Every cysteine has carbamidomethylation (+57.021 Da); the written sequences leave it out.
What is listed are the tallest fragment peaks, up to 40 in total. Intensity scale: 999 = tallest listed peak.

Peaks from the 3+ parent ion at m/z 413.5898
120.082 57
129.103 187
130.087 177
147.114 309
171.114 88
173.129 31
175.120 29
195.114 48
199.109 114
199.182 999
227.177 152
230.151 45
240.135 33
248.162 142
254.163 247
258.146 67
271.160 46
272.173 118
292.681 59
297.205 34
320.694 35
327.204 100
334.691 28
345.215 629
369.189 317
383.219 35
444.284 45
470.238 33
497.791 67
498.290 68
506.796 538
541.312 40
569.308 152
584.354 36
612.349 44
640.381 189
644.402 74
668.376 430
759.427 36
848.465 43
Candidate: LIPRN[Deamidated]TVVPTK
Confidence: confident, 99%
Mods: deamidation on N5
Calculated mass: 1237.7394 Da
Precursor mass error: +6.6 ppm
Protein: Endoplasmic reticulum chaperone BiP (HSPA5, P11021)
Measured neutral mass: 1237.748 Da
Order not shown by the fragments: P3-R4, T6-V7
Fragment annotation: 129.10 y1-H2O+, 130.09 y1-NH3+, 147.11 y1+, 171.11 int. PT-CO, 199.11 int. PT, 199.18 a2+, 227.18 b2+, 230.15 y2-H2O+, 248.16 y2+, 254.16 int. PR, 327.20 y3-H2O+, 345.22 y3+, 369.19 int. PRN[Deamidated], 444.28 y4+, 470.24 int. PRN[Deamidated]T, 497.79 y9-H2O++, 498.29 y9-H2O++ isotope, 506.80 y9++, 569.31 int. PRN[Deamidated]TV, 644.40 y6+, 668.38 int. PRN[Deamidated]TVV, 759.43 y7+

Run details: The material is from Homo sapiens. The digesting enzyme was trypsin. Dissociation method: HCD.